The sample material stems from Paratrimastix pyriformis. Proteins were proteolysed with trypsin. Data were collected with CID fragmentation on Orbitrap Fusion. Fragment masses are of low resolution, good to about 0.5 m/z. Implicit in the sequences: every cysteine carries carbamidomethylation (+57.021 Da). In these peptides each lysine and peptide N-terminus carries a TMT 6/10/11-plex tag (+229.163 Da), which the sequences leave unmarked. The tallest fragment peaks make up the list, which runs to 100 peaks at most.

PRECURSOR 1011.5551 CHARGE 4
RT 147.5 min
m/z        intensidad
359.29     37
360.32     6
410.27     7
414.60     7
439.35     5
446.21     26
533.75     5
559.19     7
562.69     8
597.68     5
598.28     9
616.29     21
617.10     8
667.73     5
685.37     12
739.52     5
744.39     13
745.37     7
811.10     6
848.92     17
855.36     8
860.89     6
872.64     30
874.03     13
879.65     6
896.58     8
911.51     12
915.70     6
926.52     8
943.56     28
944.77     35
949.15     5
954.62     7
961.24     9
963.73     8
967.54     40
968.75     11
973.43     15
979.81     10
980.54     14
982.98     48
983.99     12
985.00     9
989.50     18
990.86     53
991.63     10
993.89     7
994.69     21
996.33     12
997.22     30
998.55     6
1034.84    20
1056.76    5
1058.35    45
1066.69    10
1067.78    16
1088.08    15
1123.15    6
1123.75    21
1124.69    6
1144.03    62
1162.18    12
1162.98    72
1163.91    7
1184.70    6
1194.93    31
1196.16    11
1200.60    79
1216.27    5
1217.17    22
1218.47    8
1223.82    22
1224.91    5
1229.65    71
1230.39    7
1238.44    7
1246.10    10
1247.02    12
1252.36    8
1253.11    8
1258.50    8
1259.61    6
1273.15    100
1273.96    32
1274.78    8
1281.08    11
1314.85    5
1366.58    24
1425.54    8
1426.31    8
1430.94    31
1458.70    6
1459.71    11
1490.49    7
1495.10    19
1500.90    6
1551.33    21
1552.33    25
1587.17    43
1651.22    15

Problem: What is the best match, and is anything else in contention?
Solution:
1) ALVATPNAVGAPAEDKPLADAIWEGALAQQGLSSPR	0.99

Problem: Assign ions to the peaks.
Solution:
359.29  y3
360.32  y3 M+1
446.21  y4
616.29  y6
617.10  y6 M+1
685.37  b5
744.39  y7
745.37  y7 M+1
872.64  y8
879.65  b7-17
896.58  b7
943.56  y9
967.54  b8
982.98  b16^2+
1056.76  y10
1066.69  b9
1088.08  b18^2+ or y30^3+
1123.15  b19^2+
1123.75  b10
1124.69  b10 M+1
1184.70  y12
1194.93  b11
1216.27  b21^2+
1273.15  b22^2+
1425.54  y25^2+
1551.33  b27^2+

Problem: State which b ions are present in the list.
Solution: b5, b7, b8, b9, b10, b11, b16, b19, b21, b22 and b27.

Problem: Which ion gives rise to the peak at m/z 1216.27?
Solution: m/z 1216.27 is assigned as b21^2+, that is, the first 21 residues (ALVATPNAVGAPAEDKPLADA), charge 2+.